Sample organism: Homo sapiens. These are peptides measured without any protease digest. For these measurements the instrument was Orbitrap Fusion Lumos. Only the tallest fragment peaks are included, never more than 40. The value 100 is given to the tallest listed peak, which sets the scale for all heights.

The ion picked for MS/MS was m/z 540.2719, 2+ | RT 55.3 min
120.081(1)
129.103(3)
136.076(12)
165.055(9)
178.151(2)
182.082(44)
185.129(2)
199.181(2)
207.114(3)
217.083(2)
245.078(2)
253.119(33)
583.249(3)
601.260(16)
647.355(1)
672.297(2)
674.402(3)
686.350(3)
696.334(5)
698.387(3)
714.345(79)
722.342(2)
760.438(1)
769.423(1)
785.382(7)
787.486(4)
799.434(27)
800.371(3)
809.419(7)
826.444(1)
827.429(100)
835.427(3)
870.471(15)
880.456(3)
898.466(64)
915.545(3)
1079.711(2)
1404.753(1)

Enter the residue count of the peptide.
Peptide length = 9 residues.

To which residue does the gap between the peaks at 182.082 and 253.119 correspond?
A gap of 71.037 fits alanine (A), residue mass 71.037.

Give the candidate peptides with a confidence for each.
EERADLIAY
Est. probability: 99%

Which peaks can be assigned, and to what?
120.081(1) ?
129.103(3) ?
136.076(12) Y immonium
165.055(9) ?
178.151(2) ?
182.082(44) y(1)
185.129(2) int. IA
199.181(2) ?
207.114(3) ?
217.083(2) ?
245.078(2) ?
253.119(33) y(2)
583.249(3) b(5)-H2O
601.260(16) b(5)
647.355(1) ?
672.297(2) ?
674.402(3) ?
686.350(3) a(6)
696.334(5) b(6)-H2O
698.387(3) ?
714.345(79) b(6)
722.342(2) ?
760.438(1) ?
769.423(1) ?
785.382(7) ?
787.486(4) ?
799.434(27) a(7)
800.371(3) ?
809.419(7) b(7)-H2O
826.444(1) ?
827.429(100) b(7)
835.427(3) ?
870.471(15) a(8)
880.456(3) b(8)-H2O
898.466(64) b(8)
915.545(3) ?
1079.711(2) ?
1404.753(1) ?

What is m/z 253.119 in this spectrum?
m/z 253.119 corresponds to y(2), i.e. the last 2 residues (AY), charge 1+.

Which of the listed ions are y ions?
y1 and y2.

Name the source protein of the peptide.
Cytochrome c (CYCS, P99999), residues 90 to 98.